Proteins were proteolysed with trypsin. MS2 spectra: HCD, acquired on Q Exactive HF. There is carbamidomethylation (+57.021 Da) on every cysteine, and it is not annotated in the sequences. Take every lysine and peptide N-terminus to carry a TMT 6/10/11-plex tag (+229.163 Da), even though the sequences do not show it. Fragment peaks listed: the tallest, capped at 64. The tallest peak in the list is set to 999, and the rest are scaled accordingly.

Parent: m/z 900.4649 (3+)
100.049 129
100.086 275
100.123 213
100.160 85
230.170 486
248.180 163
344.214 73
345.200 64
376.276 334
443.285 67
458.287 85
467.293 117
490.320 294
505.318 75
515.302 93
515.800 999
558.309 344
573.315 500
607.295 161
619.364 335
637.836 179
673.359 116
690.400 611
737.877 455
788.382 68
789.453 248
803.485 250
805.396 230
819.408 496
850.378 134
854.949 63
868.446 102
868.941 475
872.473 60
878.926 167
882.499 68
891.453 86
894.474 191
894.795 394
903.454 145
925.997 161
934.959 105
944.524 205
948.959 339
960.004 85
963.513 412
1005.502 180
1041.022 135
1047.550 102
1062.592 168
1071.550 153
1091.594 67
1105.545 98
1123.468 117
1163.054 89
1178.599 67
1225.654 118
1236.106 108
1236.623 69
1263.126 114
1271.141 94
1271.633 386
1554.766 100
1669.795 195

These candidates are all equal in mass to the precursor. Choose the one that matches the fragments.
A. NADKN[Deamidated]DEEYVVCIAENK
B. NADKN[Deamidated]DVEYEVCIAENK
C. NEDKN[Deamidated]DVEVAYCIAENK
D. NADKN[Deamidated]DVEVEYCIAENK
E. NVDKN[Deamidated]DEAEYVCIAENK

(E)
Matched fragment ions of the b and y series: 15 for A, 16 for B, 14 for C, 14 for D and 27 for E.

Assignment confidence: near certain, 99%
What each peak is: 515.800 = b5++, 690.400 = y4+, 573.315 = b6++, 819.408 = b10++, 230.170 = intact tag, 868.941 = b11++, 737.877 = b9++, 963.513 = y6+, 894.795 = precursor-NH3+++, 558.309 = b3+, 948.959 = b12++, 619.364 = y3+, 376.276 = y1+, 490.320 = y2+, 803.485 = y5+, 1669.795 = y12+, 894.474 = precursor-H2O+++, 1005.502 = b13++, 637.836 = b7++, 1062.592 = y7+, 1071.550 = y14++, 1041.022 = b14++, 1225.654 = y8+, 673.359 = b8++, 1554.766 = y11+, 1105.545 = b15++, 458.287 = b4++, 344.214 = b1+, 443.285 = b2+, 1178.599 = y16++